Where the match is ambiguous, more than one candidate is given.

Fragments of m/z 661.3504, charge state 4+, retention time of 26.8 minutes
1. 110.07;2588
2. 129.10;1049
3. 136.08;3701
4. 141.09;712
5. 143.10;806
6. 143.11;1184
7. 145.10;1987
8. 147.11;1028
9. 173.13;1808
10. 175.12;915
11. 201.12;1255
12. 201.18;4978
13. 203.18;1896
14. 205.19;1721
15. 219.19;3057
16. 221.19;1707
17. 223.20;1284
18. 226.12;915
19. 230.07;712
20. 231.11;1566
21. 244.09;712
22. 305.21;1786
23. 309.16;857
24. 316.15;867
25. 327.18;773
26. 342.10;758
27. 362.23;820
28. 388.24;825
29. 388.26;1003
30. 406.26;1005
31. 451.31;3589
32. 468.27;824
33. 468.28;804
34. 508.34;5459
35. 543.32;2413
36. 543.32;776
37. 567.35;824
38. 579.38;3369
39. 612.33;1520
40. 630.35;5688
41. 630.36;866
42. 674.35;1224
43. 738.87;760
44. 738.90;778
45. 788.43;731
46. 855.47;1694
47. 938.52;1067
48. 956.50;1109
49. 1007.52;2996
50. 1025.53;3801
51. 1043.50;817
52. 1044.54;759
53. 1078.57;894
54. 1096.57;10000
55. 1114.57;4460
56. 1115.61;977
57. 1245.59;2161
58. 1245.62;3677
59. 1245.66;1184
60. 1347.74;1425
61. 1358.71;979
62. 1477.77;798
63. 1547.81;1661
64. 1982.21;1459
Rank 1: [iTRAQ8plex]-THSPQTSAMLFTVDNEAGK[iTRAQ8plex]
Match probability: 0.90
Precursor error: +3.5 ppm
Explained intensity: 51%
Backbone bonds with an ion: 11 of 18
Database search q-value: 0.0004
Protein match: Alanine--tRNA ligase (AARS1, A0ABI7WAV0)
Residues: 889-907
Identified fragments: 110.07 imm. H, 173.13 TV-CO internal, 201.12 TV internal, 226.12 PQ internal, 244.09 NE internal, 305.21 intact tag, 406.26 b1, 451.31 y1, 508.34 y2, 543.32 b2, 579.38 y3, 612.33 b3-H2O, 630.35 b3, 855.47 b5, 938.52 b6-H2O, 956.50 b6, 1025.53 b7-H2O, 1096.57 b8-H2O, 1114.57 b8, 1245.62 b9, 1358.71 b10

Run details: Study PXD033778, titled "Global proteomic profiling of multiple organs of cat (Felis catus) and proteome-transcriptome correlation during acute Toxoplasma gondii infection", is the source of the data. The biological material was derived from Felis catus. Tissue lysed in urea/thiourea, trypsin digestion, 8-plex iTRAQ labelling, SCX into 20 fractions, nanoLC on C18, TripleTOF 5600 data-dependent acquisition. The sample: time: 7 days post-infection. Enzymatic digestion was performed using trypsin. Analysis was carried out on TripleTOF 5600.